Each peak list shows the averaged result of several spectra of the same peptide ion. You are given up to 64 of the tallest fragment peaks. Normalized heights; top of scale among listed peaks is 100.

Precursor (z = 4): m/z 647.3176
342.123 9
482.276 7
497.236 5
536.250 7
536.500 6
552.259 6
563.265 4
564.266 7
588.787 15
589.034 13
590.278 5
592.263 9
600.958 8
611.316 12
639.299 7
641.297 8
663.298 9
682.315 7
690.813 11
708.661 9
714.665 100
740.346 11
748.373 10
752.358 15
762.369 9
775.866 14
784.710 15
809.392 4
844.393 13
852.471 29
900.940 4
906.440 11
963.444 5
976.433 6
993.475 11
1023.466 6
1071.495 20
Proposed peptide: YAPLPEDLHAVSNWSGTHEVHAR (very strong, 99%)
PTMs: none
Elemental formula: C115H168N34O35
Share of listed intensity explained: 79%
Backbone bonds with an ion: 16 of 22
Fragment matches: 342.123 int PED; 482.276 y4; 497.236 y9 2+; 552.259 int PLPED; 563.265 y15 3+; 588.787 y21 4+; 589.034 y21 4+ iso1; 590.278 y10 2+; 592.263 int PEDLH; 600.958 y16 3+; 611.316 y5; 639.299 y17 3+; 663.298 int PEDLHA; 682.315 y18 3+; 690.813 y12 2+; 714.665 y19 3+; 740.346 y13 2+; 748.373 y6; 752.358 y20 3+; 775.866 y14 2+; 784.710 y21 3+; 844.393 y15 2+; 900.940 y16 2+; 906.440 y8; 993.475 y9; 1071.495 y19 2+

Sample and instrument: Sample: Zea mays. MS2 fragmentation method: CID.